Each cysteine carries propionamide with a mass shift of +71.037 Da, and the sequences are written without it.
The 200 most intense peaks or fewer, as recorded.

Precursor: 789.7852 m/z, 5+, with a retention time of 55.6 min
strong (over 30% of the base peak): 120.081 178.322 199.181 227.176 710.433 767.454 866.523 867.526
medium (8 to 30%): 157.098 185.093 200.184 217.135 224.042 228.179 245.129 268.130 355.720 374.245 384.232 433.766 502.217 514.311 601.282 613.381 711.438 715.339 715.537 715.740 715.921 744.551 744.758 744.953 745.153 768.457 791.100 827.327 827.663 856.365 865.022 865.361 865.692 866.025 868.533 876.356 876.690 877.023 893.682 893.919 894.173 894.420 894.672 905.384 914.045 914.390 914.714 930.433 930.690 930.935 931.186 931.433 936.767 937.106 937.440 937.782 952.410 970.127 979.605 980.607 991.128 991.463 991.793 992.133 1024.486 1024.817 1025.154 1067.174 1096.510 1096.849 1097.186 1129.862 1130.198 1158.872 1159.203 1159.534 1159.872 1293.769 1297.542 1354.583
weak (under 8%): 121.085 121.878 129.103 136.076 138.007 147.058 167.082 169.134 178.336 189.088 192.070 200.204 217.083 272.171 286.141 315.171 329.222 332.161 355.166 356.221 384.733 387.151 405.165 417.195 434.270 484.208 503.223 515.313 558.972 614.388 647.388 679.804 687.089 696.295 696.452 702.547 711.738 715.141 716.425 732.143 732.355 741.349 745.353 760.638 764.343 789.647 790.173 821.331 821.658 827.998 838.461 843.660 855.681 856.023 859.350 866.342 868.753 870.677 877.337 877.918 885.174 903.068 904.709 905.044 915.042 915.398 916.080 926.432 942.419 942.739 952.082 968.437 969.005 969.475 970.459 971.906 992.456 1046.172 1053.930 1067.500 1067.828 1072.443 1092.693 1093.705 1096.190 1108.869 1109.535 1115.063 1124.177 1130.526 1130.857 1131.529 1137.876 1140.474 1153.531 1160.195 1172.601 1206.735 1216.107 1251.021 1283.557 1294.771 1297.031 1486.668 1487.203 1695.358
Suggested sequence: IIFPSTSEVYGM(ox)CSDKYFDEDHSNLIVGPVNKPR
Posterior probability: 98%
Modifications: oxidation on M12; Chemical formula: C175H266N44O56S2; Matched intensity: 55%; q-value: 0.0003; Measured neutral mass: 3943.890 Da
Labelled peaks: [(120.081, "immonium F"), (121.085, "immonium F+i"), (129.103, "int(VG-CO)"), (136.076, "immonium Y"), (157.098, "int(VG)"), (167.082, "int(PS-H2O)"), (185.093, "int(PS)"), (189.088, "int(ST)"), (199.181, "a2"), (200.184, "a2+i"), (217.083, "int(SE)"), (217.135, "int(FP-CO)"), (227.176, "b2"), (228.179, "b2+i"), (245.129, "int(FP)"), (268.130, "int(PST-H2O)"), (272.171, "y2"), (286.141, "int(PST)"), (332.161, "int(FPS)"), (355.720, "y6²⁺"), (356.221, "y6²⁺+i"), (374.245, "b3"), (384.232, "y7²⁺"), (384.733, "y7²⁺+i"), (405.165, "int(STSE)"), (433.766, "y8²⁺"), (434.270, "y8²⁺+i"), (502.217, "int(PSTSE)"), (503.223, "int(PSTSE)+i"), (514.311, "y4"), (515.313, "y4+i"), (558.972, "y15³⁺"), (601.282, "int(PSTSEV)"), (613.381, "y5"), (614.388, "y5+i"), (647.388, "y12²⁺"), (710.433, "y6"), (711.438, "y6+i"), (715.141, "y31⁵⁺"), (715.339, "y31⁵⁺+i"), (715.537, "y31⁵⁺+2i"), (715.740, "y31⁵⁺+3i"), (715.921, "y13²⁺"), (716.425, "y13²⁺+i"), (744.551, "y32⁵⁺"), (744.758, "y32⁵⁺+i"), (744.953, "y32⁵⁺+2i"), (745.153, "y32⁵⁺+3i"), (767.454, "y7"), (768.457, "y7+i"), (866.523, "y8"), (867.526, "y8+i"), (868.533, "y8+2i"), (868.753, "y22³⁺"), (969.005, "y17²⁺"), (979.605, "y9"), (980.607, "y9+i"), (991.128, "y25³⁺"), (991.463, "y25³⁺+i"), (991.793, "y25³⁺+2i"), (992.133, "y25³⁺+3i"), (1067.174, "y27³⁺"), (1067.500, "y27³⁺+i"), (1067.828, "y27³⁺+2i"), (1092.693, "y10"), (1093.705, "y10+i"), (1096.190, "y28³⁺"), (1129.862, "y29³⁺"), (1130.198, "y29³⁺+i"), (1130.526, "y29³⁺+2i"), (1130.857, "y29³⁺+3i"), (1158.872, "y30³⁺"), (1159.203, "y30³⁺+i"), (1159.534, "y30³⁺+2i"), (1159.872, "y30³⁺+3i"), (1206.735, "y11"), (1293.769, "y12"), (1294.771, "y12+i")]

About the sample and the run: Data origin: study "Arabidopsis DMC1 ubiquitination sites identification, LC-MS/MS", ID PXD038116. The protease used was trypsin. Acquisition was done on Orbitrap Fusion Lumos.